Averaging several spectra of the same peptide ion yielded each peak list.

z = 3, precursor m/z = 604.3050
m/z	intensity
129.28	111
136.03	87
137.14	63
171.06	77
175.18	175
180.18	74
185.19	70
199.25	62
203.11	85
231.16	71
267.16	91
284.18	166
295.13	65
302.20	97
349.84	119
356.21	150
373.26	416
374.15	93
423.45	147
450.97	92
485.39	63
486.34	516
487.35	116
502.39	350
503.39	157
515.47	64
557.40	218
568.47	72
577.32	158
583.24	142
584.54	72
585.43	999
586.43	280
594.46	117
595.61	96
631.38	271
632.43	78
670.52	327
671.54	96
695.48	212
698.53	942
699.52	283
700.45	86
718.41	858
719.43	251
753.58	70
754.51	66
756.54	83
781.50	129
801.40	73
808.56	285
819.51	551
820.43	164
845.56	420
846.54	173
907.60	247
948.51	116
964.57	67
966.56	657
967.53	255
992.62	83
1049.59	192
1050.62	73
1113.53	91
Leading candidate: RSLEVIM[Oxidation]FTSEEPTR 99%
PTMs: oxidation on M7 | Elemental formula: C77H127N21O27S | Monoisotopic mass: 1809.8931 Da | Explained intensity: 73%
Ions assigned: 129.28 [a(1)], 175.18 [y(1)], 349.84 [b(6) 2+], 373.26 [y(3)], 374.15 [y(3) isotope], 423.45 [b(7) 2+], 485.39 [y(4)-NH3], 486.34 [b(4)], 487.35 [b(4) isotope], 502.39 [y(4)], 503.39 [y(4) isotope], 557.40 [y(9) 2+ or a(5)], 568.47 [b(5)-NH3], 585.43 [b(5)], 586.43 [b(5) isotope], 631.38 [y(5)], 632.43 [y(5) isotope], 670.52 [a(6)], 698.53 [b(6)], 699.52 [b(6) isotope], 718.41 [y(6)], 719.43 [y(6) isotope], 801.40 [y(7)-H2O], 819.51 [y(7)], 820.43 [y(7) isotope], 845.56 [b(7)], 846.54 [b(7) isotope], 948.51 [y(8)-H2O], 966.56 [y(8)], 967.53 [y(8) isotope], 992.62 [b(8)], 1113.53 [y(9)]

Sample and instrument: Species of origin: Zea mays. The data were collected using HCD fragmentation. Fragment masses are of low resolution, good to about 0.5 m/z.